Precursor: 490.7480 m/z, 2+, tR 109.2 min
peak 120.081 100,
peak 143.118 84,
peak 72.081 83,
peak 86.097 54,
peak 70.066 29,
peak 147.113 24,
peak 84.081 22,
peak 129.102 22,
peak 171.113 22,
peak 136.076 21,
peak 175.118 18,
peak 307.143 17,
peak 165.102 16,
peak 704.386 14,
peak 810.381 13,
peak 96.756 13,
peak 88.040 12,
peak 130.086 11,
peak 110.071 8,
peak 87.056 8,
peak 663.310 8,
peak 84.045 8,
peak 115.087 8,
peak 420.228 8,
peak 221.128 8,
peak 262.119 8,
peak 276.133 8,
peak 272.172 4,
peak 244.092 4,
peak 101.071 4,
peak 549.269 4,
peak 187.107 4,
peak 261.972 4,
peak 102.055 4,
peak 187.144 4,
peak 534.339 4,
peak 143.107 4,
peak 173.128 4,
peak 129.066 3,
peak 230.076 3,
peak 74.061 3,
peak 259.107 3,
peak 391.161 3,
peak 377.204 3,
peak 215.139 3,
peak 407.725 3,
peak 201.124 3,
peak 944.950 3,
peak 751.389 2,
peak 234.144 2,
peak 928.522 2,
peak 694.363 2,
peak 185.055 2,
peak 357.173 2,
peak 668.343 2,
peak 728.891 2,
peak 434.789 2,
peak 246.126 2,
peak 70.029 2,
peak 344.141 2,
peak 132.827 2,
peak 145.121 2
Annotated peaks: y1 +K = 147.11 | y2 +C[Carbamidomethyl] = 307.14 | y3 +L = 420.23 | y4 +E = 549.27 | y5 +N = 663.31 | y6 +F = 810.38 | b2 +AV = 171.11 | y1-H2O = 129.10 | y1-NH3 = 130.09 | a2 = 143.12 | internal NE = 244.09 | internal FN = 262.12 | internal FNE = 391.16 | immonium V = 72.08 | immonium E-H2O = 84.05 | immonium K-NH3 = 84.08 | immonium L/I = 86.10 | immonium N = 87.06 | immonium E = 102.06 | immonium F = 120.08
Matches:
  AVFNELC[Carbamidomethyl]K - 99%
Mods: carbamidomethylation on C7; Calculated monoisotopic mass: 979.4797 Da; Error: +1.8 ppm; Backbone bonds with an ion: 6 of 7; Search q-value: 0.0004; Source protein: Signal recognition particle 54 kDa protein (TRIADDRAFT_36767, B3SCA1); Precursor neutral mass: 979.481 Da; Residues the ladder does not order: A1-V2

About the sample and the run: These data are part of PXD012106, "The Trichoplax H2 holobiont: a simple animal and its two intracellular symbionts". Source organism: Trichoplax sp. H2. Conditions of this sample: material: whole animals. Protease: trypsin. How were the spectra acquired? On Q Exactive, using HCD.